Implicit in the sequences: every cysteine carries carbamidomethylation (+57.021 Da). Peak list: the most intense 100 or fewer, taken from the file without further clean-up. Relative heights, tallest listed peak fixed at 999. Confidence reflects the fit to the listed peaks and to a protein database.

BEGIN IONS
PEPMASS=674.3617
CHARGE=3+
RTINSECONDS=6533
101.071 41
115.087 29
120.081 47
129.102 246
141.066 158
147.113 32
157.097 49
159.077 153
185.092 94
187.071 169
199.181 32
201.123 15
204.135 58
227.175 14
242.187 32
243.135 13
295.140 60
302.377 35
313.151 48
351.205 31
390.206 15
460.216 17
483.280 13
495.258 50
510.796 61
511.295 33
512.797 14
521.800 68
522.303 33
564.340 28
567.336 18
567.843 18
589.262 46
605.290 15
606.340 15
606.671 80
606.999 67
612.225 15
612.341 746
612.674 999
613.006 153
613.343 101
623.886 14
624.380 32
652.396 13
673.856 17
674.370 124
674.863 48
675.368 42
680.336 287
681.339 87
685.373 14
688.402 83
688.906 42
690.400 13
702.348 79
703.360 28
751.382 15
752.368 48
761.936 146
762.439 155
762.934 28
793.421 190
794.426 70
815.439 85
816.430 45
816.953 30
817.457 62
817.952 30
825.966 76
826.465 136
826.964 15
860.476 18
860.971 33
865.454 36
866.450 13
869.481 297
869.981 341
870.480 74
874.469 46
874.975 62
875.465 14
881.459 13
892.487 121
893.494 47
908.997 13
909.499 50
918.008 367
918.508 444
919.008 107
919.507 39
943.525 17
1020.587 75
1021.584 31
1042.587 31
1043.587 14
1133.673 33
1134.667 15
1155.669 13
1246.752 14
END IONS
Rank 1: ADPSQFELLKVLGQGSFGK
Certainty: near certain, 99%
Modified residues: none
Formula: C92H145N23O28
Monoisotopic mass: 2020.0629 Da
Error: +0.2 ppm
Explained intensity: 81%
Bonds covered: 15 of 18
Taxon: Homo sapiens
Measured neutral mass: 2020.063 Da
Order taken from the database: A1-D2, G13-Q14, G15-S16
What each peak is: 612.674: y17^3 13C, 612.341: y17^3, 918.508: y17^2 13C, 918.008: y17^2, 869.981: y16^2 13C, 869.481: y16^2, 680.336: y7, 129.102: y1-H2O, 793.421: y8, 187.071: b2, 762.439: y14^2 13C, 159.077: a2, 613.006: y17^3 13C2, 761.936: y14^2, 826.465: y15^2 13C, 892.487: y9, 919.008: y17^2 13C2, 613.343: y17^3 13C3, 681.339: y7 13C, 688.402: y13^2, 702.348: internal PSQFEL, 825.966: y15^2, 1020.587: y10, 870.480: y16^2 13C2, 794.426: y8 13C, 817.457: y15-NH3^2, 510.796: y10^2, 295.140: internal PSQ-H2O, 204.135: y2, 909.499: y17-NH3^2, 495.258: y5, 313.151: internal PSQ, 120.081: immonium F, 893.494: y9 13C, 589.262: internal PSQFE, 688.906: y13^2 13C, 101.071: immonium Q, 919.507: y17^2 13C3, 860.971: y16-NH3^2, 1133.673: y11, 511.295: y10^2 13C, 147.113: y1, 351.205: y3, 1021.584: y10 13C, 817.952: y15-NH3^2 13C, 816.953: y15-H2O^2, 762.934: y14^2 13C2, 567.336: y11^2, 860.476: y16-H2O^2, 567.843: y11^2 13C, 460.216: internal PSQF, 826.964: y15^2 13C2, 1134.667: y11 13C, 1246.752: y12, 623.886: y12^2, 908.997: y17-H2O^2

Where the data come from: Sampled organism(s): Homo sapiens. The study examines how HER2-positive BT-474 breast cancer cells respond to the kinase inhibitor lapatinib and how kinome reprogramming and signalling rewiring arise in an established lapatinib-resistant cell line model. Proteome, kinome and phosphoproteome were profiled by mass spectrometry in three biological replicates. The protease here was trypsin. Fragmentation = HCD.